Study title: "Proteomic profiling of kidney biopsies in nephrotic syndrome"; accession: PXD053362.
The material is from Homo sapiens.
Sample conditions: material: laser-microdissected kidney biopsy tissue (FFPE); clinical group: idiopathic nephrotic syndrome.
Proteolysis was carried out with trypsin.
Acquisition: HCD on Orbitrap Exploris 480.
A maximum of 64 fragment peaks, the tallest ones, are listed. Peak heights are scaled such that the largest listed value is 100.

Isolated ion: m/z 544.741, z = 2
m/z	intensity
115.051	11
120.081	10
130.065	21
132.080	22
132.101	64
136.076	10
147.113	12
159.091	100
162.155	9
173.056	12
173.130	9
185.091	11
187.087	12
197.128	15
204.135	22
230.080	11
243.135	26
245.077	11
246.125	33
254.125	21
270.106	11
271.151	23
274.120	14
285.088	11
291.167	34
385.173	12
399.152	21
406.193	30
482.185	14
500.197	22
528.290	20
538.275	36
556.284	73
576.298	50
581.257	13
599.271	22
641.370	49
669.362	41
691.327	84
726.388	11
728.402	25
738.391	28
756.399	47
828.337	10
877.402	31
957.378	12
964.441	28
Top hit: DPGETVGGDEI, probability 99%
Modified residues: none | Molecular formula: C44H69N11O21 | Theoretical neutral mass: 1087.4669 Da | Matched intensity: 19% | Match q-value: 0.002 | From protein: Caspase-14 (CASP14, P31944) | Position in protein: 138-148 | Peptide ends: one end was not made by the enzyme | Order taken from the database: D1-G3, G7-D9
Assigned peaks: y1 (132.101), a2 (185.091), y2-H2O (243.135), b3 (270.106), b4 (399.152), b5-H2O (482.185), b5 (500.197), b6-H2O (581.257), b6 (599.271), b9 (828.337), b10 (957.378)